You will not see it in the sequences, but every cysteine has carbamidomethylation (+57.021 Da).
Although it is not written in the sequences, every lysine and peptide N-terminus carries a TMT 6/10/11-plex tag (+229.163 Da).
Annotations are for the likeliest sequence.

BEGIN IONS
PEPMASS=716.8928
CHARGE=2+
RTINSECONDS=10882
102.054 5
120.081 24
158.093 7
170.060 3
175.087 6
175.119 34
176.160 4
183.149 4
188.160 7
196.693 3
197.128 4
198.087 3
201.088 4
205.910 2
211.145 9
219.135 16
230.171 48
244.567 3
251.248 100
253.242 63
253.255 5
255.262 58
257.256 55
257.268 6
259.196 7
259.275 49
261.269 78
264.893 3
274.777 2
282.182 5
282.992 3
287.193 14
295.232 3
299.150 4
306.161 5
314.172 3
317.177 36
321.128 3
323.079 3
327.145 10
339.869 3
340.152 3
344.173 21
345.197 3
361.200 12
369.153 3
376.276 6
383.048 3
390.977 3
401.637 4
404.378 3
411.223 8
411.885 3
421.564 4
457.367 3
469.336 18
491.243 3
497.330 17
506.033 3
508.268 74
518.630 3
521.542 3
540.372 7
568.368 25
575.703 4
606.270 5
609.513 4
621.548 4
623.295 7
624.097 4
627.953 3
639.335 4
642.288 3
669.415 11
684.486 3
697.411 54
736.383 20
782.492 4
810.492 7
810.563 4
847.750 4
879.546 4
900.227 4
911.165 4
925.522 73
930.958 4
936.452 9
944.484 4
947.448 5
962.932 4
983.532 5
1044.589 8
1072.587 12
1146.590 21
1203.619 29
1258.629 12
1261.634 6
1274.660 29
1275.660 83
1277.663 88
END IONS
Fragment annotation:
| m/z | ion |
|---|---|
| 175.119 | y1 |
| 361.200 | y2 |
| 508.268 | y3 |
| 623.295 | y4 |
| 736.383 | y5 |
| 936.452 | y7 |
| 1146.590 | y9 |
| 287.193 | b1 |
| 497.330 | b3 |
| 568.368 | b4 |
| 697.411 | b5 |
| 810.492 | b6 |
| 925.522 | b7 |
| 1072.587 | b8 |
| 158.093 | y1-17 |
| 344.173 | y2-17 |
| 491.243 | y3-17 |
| 606.270 | y4-17 |
| 259.196 | a1 |
| 469.336 | a3 |
| 540.372 | a4 |
| 669.415 | a5 |
| 1044.589 | a8 |
| 282.182 | int. PLA |
| 314.172 | int. LAE |
| 411.223 | int. PLAE |
| 639.335 | int. PLAEID |
| 102.054 | imm E |
| 120.081 | imm F |
| 230.171 | whole tag |
ID: GPLAEIDFWR
Confidence: 0.99
Elemental formula: C65[13C]4H102N15[15N]O17 | Calculated monoisotopic mass: 1431.7713 Da | Precursor mass error: -0.2 ppm | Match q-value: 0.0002

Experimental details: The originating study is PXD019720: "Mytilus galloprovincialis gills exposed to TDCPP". In terms of species, the sample is from Mytilus galloprovincialis. Sample conditions: run type: fraction series; material: gills; mixed conditions: control, solvent control (acetone) and TDCPP 10 µg/L at 7 and 28 days; extract: high pH reversed-phase peptide fraction; fraction: fraction 6. The proteins underwent trypsin digestion. The measurements were made on LTQ Orbitrap Elite.